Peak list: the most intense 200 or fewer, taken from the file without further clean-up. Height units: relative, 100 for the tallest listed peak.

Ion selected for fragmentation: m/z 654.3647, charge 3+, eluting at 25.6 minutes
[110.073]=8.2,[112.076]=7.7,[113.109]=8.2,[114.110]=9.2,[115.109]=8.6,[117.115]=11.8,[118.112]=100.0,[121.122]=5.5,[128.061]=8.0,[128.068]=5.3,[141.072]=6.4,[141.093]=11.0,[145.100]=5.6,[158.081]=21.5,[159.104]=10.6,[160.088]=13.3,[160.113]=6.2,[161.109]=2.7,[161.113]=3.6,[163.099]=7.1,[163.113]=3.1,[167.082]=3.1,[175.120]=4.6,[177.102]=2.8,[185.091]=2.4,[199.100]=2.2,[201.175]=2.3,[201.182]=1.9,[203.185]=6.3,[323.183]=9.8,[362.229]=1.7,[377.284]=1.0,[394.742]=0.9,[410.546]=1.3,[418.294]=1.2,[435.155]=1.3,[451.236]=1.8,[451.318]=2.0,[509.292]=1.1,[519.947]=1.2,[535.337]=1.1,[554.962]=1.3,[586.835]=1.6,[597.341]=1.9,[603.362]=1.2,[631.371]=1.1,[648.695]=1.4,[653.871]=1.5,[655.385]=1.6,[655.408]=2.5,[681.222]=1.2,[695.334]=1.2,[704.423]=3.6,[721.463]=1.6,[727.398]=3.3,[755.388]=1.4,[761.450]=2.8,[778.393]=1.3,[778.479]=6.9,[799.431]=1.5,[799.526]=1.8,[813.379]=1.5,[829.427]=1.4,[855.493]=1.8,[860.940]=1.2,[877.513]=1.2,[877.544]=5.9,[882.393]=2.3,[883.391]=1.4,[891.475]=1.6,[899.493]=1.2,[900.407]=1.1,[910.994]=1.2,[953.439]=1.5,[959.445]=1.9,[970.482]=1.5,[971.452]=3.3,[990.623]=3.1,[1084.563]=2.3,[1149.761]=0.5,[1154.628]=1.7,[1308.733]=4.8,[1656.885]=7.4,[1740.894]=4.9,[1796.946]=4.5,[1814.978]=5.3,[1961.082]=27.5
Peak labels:
| m/z | ion |
|---|---|
| 175.12 | y1 +R |
| 721.46 | y4 +GGK[iTRAQ8plex] |
| 778.48 | y5 +G |
| 877.54 | y6 +V |
| 990.62 | y7 +I |
| 603.36 | y10²⁺ +GSA |
| 362.23 | b1 +[iTRAQ8plex]-G |
| 509.29 | b2 +F |
| 813.38 | b5 +SC[Carbamidomethyl]G |
| 900.41 | b6 +S |
| 971.45 | b7 +A |
| 704.42 | y4-NH3 |
| 761.45 | y5-NH3 |
| 882.39 | b6-H2O |
| 953.44 | b7-H2O |
| 648.70 | precursor-NH3³⁺ |
| 113.11 | reporter |
| 114.11 | reporter |
| 115.11 | reporter |
| 117.12 | reporter |
| 118.11 | reporter |
| 121.12 | reporter |
| 883.39 | b6-H2O+i |
Leading candidate: [iTRAQ8plex]-GFSC[Carbamidomethyl]GSAIVGGGK[iTRAQ8plex]R
Conf.: fairly high, 90%
Modified residues: an iTRAQ 8-plex tag on the N-terminus, carbamidomethylation on C4 and an iTRAQ 8-plex tag on K13; Intensity explained: 42%; Measured neutral mass: 1960.072 Da

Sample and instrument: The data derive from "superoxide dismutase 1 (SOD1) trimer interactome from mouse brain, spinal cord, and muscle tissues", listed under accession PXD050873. The sample under study is from Mus musculus. The study seeks proteins that bind SOD1 oligomers (trimers) in mouse tissues. Purified SOD1 proteins were coupled to magnetic beads and used as bait in pull-downs from wild-type mouse brain, spinal cord and skeletal muscle lysates, and bound proteins were identified by mass spectrometry; the runs here cover spinal cord and skeletal muscle pull-downs with two SOD1 mutant baits. Experimental condition: genotype: wild type; material: skeletal muscle; extract: bead-bound proteins from SOD1 pull-down. Peptides were generated by digestion with trypsin. Note that the instrument was 5800 TOF/TOF.